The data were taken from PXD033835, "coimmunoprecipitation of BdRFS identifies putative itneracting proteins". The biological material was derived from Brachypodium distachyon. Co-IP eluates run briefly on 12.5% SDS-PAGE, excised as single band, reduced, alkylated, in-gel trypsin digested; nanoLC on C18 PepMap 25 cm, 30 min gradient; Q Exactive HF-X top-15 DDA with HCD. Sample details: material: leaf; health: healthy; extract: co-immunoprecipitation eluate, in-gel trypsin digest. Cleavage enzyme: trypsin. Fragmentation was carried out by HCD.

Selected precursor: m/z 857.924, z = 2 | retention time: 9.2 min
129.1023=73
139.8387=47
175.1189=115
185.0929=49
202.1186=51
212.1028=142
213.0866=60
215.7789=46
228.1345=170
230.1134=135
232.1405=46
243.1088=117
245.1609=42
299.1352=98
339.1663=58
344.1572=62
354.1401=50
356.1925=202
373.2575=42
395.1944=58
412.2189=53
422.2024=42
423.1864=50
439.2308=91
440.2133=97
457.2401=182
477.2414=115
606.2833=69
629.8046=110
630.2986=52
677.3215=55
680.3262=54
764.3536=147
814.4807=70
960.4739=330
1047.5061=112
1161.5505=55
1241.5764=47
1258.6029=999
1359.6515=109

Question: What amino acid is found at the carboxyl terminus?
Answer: Arginine, symbol R.

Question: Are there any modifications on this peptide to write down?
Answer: No modification to report.

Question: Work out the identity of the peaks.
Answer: 175.12: y1; 185.09: SP internal; 202.12: QT-CO internal; 212.10: PN internal; 228.13: b2; 230.11: QT internal; 232.14: y2; 243.11: NQ internal; 299.14: PNS internal; 339.17: b3-NH3; 344.16: NQT internal; 356.19: b3; 439.23: b4-H2O; 440.21: b4-NH3; 457.24: b4; 477.24: y5; 606.28: y6; 629.80: y13^2; 677.32: y7; 680.33: y14^2; 764.35: y8; 960.47: y10; 1047.51: y11; 1161.55: y12; 1241.58: y13-NH3; 1258.60: y13; 1359.65: y14

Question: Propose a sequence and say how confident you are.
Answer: LNQTPNSPVSAESSAGR, probability 99%

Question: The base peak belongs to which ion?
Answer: The ion y13 gives the peak at m/z 1258.6029; it corresponds to the last 13 residues (PNSPVSAESSAGR), charge 1+.

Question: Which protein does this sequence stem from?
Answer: 2-carboxy-D-arabinitol-1-phosphatase (BRADI_4g39570v3, I1ITE0), residues 248 to 264.

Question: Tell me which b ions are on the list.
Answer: b2, b3 and b4.

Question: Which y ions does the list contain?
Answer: y1, y2, y5, y6, y7, y8, y10, y11, y12, y13 and y14.